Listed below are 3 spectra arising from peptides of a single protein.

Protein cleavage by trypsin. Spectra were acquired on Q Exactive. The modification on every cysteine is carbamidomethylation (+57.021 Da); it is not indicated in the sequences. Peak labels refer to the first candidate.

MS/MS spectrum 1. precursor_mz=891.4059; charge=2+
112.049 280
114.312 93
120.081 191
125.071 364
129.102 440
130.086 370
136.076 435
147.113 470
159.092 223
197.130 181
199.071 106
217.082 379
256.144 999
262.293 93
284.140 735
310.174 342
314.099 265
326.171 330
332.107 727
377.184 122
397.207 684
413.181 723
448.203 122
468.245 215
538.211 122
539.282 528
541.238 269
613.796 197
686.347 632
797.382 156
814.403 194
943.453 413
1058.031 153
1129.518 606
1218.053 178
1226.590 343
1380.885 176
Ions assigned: 256.14 internal-PW-28; 284.14 internal-PW; 332.11 internal-TDD; 413.18 internal-PWE; 397.21 y3; 686.35 y6; 1129.52 y9; 539.28 y5; 147.11 y1; 129.10 y1-18; 136.08 immonium Y; 943.45 y8; 217.08 internal-TD; 130.09 y1-17; 1226.59 y10; 310.17 y2; 326.17 b3; 541.24 internal-PWEQ; 314.10 internal-TDD-18; 159.09 immonium W; 468.25 y4; 613.80 y10^2; 814.40 y7; 120.08 immonium F; 197.13 a2; 797.38 y7-17; 538.21 b5-18; 377.18 internal-FAAS; 199.07 internal-TD-18
Call: (-17.03)-QLTDDPWEQFAASYK (0.99)

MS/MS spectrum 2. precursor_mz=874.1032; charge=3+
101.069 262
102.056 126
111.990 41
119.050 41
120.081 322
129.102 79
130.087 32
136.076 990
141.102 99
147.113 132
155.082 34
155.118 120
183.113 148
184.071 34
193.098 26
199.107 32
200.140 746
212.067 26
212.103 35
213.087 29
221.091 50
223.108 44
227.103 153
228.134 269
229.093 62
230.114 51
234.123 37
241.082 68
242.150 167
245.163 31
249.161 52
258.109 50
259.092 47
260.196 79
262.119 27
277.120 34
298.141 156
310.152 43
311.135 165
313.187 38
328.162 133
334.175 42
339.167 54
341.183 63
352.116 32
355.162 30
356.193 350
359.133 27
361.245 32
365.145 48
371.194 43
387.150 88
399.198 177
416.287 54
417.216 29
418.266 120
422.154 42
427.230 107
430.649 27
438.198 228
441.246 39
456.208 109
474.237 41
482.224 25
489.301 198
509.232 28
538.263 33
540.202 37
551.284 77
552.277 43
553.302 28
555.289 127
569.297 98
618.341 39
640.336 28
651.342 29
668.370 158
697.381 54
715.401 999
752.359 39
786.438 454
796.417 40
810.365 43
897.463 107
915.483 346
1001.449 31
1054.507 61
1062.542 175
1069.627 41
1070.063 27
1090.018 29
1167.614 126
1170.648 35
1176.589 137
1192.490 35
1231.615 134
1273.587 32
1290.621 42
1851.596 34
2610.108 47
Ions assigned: 715.40 y7; 136.08 immonium Y; 200.14 a2; 786.44 y8; 356.19 b3; 915.48 y9; 120.08 immonium F; 228.13 b2; 101.07 immonium Q; 489.30 y5; 1062.54 y10; 242.15 internal-IQ; 668.37 b6; 298.14 internal-EAP; 227.10 internal-PE; 1176.59 y11; 328.16 internal-QAQ; 147.11 y1; 555.29 b5; 102.06 immonium E; 418.27 y4; 456.21 internal-PEAGT; 897.46 y9-18; 427.23 b4; 387.15 internal-QEE; 260.20 y2; 129.10 y1-18; 241.08 internal-EE-18; 229.09 internal-NN; 1054.51 b9; 697.38 y7-18; 339.17 b3-17; 230.11 internal-AGT; 258.11 internal-QE; 259.09 internal-EE; 371.19 internal-LQE; 422.15 internal-EEY; 1290.62 y12; 796.42 b7; 618.34 y6; 441.25 internal-IQAQ; 313.19 internal-IQA; 234.12 internal-NF-28; 212.10 internal-AGT-18; 277.12 internal-FE; 538.26 b5-17; 199.11 internal-PE-28; 1273.59 y12-17; 130.09 y1-17; 361.25 y3; 355.16 internal-PEAG; 651.34 b6-17; 262.12 internal-NF
Call: NIQAQLQEEYLNNFEAPEAGTIK (0.99)

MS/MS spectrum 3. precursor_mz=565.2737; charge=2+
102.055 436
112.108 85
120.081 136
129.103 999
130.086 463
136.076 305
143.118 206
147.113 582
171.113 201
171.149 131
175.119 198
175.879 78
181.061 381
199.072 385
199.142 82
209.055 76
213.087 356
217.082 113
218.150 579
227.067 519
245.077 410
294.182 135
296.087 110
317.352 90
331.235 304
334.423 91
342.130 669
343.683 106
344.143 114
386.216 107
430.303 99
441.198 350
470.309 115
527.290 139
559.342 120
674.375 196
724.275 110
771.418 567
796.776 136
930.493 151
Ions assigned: 129.10 y1-18; 342.13 internal-PDE; 147.11 y1; 218.15 y2; 771.42 y7; 227.07 b2-18; 130.09 y1-17; 102.06 a1; 245.08 b2; 213.09 internal-PD; 441.20 internal-PDEV; 331.24 y3; 674.38 y6; 559.34 y5; 344.14 internal-DEV; 217.08 a2; 386.22 y7^2; 430.30 y4
Call: EDNPDEVLAK (0.99)

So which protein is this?
Cytidylate kinase (cmk, S6A0W4, Treponema pedis).

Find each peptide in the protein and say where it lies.
NIQAQLQEEYLNNFEAPEAGTIK (242-264), QLTDDPWEQFAASYK (674-688), EDNPDEVLAK (727-736).

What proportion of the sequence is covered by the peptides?
A total of 48 of 799 residues (6%).